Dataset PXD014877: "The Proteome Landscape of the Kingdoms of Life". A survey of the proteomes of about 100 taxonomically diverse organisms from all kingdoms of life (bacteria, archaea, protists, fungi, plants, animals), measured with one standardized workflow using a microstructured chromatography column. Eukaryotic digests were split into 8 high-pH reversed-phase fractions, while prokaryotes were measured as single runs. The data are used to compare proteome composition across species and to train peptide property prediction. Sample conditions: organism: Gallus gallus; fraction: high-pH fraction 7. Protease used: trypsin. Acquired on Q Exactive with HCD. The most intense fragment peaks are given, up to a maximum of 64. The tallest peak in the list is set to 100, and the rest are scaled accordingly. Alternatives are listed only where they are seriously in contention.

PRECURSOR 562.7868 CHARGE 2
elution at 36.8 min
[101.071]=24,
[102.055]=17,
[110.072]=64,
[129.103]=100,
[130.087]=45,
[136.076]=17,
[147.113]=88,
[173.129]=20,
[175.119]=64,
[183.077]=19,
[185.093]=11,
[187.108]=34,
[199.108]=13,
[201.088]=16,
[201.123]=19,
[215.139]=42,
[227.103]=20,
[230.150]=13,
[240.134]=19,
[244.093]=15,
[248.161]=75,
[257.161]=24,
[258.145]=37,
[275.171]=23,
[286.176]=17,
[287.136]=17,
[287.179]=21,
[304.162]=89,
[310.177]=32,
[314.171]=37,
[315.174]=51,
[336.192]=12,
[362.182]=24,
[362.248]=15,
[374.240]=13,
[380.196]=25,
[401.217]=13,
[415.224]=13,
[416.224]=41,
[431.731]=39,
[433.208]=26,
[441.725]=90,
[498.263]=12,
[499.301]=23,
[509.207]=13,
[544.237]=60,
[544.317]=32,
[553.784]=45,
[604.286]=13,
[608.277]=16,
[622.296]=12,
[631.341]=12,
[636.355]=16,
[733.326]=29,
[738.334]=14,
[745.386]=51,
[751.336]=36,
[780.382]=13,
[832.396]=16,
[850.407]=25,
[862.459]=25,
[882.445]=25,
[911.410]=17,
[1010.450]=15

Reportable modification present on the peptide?
No modification to report.

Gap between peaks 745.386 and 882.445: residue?
Measured gap 137.059 versus residue mass 137.059: a match to histidine (H).

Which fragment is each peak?
y1 +K = 147.113 | y2 +Q = 275.171 | y3 +V = 374.240 | y5 +QE = 631.341 | y6 +N = 745.386 | y7 +H = 882.445 | y7(2+) = 441.725 | y8(2+) +L = 498.263 | b3 +ELH = 380.196 | b5 +NQ = 622.296 | b6 +E = 751.336 | b7 +V = 850.407 | y1-H2O = 129.103 | y1-NH3 = 130.087 | y2-H2O = 257.161 | y2-NH3 = 258.145 | y7-NH3(2+) = 433.208 | b3-H2O = 362.182 | b5-H2O = 604.286 | b6-H2O = 733.326 | b7-H2O = 832.396 | a1 = 102.055 | a2 = 215.139 | prec-H2O(2+) = 553.784 | internal-HNQE = 509.207 | Q immonium = 101.071 | H immonium = 110.072

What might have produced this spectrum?
ELHNQEVQK (0.99)

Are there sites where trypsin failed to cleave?
Missed cleavages: none.